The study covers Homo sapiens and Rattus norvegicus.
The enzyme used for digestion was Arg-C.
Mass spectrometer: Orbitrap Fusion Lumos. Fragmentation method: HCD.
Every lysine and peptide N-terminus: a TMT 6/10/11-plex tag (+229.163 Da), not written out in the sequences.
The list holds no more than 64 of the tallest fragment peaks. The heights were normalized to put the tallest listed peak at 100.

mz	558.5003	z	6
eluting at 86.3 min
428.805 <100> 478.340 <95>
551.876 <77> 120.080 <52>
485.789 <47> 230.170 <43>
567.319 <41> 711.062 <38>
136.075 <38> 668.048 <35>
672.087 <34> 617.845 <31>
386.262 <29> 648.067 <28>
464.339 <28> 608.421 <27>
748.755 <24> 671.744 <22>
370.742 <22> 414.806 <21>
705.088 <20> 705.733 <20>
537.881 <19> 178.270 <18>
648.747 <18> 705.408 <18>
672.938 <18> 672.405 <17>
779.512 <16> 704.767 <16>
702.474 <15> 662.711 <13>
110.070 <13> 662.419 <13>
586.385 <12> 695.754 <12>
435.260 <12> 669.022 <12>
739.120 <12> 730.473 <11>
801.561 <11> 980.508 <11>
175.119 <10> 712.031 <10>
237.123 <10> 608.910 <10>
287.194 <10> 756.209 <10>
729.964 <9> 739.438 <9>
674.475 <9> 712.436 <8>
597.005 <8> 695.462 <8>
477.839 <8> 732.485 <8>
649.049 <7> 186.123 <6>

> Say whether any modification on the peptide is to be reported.
Modifications to report: none.

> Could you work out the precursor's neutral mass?
Taking the proton mass 1.00728 off the m/z and then multiplying by 6 gives 3344.958 Da.

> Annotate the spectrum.
175.119 (y1); 370.742 (y4++); 435.260 (y5++); 485.789 (y6++); 567.319 (y7++); 617.845 (y8++); 597.005 (y13+++); 668.048 (y15+++); 711.062 (y16+++); 748.755 (y17+++); 287.194 (b1); 386.262 (b2); 428.805 (b4++); 478.340 (b5++); 551.876 (b6++); 608.421 (b7++); 672.938 (b8++); 729.964 (b9++); 648.067 (b13+++); 671.744 (b14+++); 704.767 (b15+++); 586.385 (y3-NH3); 110.070 (imm. H); 120.080 (imm. F); 136.075 (imm. Y); 230.170 (tag ion)

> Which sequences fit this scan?
#1 GVLKVFLENVIRDAVTYTEHAKR - 99%